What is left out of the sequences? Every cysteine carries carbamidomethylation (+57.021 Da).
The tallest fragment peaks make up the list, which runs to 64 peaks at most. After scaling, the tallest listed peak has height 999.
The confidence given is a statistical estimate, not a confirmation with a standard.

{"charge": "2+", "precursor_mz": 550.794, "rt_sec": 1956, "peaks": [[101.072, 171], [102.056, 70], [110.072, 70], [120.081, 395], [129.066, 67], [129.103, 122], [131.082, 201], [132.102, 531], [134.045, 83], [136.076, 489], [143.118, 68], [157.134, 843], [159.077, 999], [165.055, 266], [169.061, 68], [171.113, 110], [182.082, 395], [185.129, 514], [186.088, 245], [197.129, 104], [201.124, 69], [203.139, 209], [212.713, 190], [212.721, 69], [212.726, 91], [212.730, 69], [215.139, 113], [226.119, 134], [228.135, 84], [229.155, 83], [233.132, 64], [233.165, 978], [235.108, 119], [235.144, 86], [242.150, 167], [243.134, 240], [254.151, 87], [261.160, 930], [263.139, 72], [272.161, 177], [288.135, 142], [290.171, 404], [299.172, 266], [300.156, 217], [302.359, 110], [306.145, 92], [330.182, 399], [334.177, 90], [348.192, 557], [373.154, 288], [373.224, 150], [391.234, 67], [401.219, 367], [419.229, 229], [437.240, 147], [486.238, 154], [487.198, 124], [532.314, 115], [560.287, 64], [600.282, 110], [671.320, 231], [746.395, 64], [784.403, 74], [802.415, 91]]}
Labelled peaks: 132.102 is y1 +L, 802.415 is y7, 185.129 is b2 +AI, 299.172 is b3 +N, 671.320 is b6 +PQM[+15.9949], 784.403 is b7 +I, 242.150 is y2-H2O, 243.134 is y2-NH3, 300.156 is y3-NH3, 157.134 is a2, 373.154 is int PQM[+15.9949], 486.238 is int PQM[+15.9949]I, 487.198 is int NPQM[+15.9949], 101.072 is immonium Q
Top hit: AINPQM[+15.9949]IGQL (99%)
Modified residues: oxidation on M6
Molecular formula: C47H81N13O15S
Intensity explained: 27%
Observed mass: 1099.573 Da
Termini: one end was not made by the enzyme
Order taken from the database: A1-I2, P4-M6, G8-Q9

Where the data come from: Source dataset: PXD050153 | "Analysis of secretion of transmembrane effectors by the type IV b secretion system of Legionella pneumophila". Material from Legionella pneumophila was analysed. The proteins had been digested by trypsin. MS/MS on Q Exactive, fragmentation by HCD.